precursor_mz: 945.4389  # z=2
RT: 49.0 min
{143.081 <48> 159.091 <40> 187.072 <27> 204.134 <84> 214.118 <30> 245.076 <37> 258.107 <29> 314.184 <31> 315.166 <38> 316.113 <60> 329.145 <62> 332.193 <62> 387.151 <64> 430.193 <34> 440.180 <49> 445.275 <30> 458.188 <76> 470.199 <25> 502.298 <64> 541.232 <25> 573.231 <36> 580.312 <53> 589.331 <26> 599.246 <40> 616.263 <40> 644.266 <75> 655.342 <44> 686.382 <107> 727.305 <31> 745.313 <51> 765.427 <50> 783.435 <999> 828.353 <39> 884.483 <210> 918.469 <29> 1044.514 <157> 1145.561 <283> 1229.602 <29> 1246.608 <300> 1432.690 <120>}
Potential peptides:
  AAADEWTTC[Carbamidomethyl]TPPSGLQGK, probability 0.99
Modified residues: carbamidomethylation on C9
Elemental formula: C80H124N22O29S
Monoisotopic mass: 1888.8625 Da
Backbone bonds with an ion: 15 of 17
From protein: Titin (Ttn, A2ASS6)
Observed mass: 1888.863 Da
Ions assigned: y2 (204.13), y3 (332.19), y4 (445.28), y5 (502.30), y6 (589.33), y7 (686.38), y8 (783.44), y9 (884.48), y10 (1044.51), y11 (1145.56), y12 (1246.61), y13 (1432.69), b2 (143.08), b3 (214.12), b4 (329.15), b5 (458.19), b6 (644.27), b7 (745.31), y3-18 (314.18), y3-17 (315.17), y8-18 (765.43), b5-18 (440.18), b7-18 (727.31), b8-18 (828.35), a5 (430.19), int. AD (187.07), int. DE (245.08), int. AAD (258.11), int. ADE (316.11), int. AADE (387.15), int. PPSGLQ (580.31), W immonium (159.09)

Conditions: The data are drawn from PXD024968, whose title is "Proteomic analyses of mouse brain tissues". The origin of the sample is Mus musculus. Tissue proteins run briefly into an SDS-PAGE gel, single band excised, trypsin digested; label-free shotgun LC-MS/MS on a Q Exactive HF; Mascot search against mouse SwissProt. Proteins were cut into peptides with trypsin. Peptides were fragmented with HCD and the spectra were recorded on Q Exactive HF.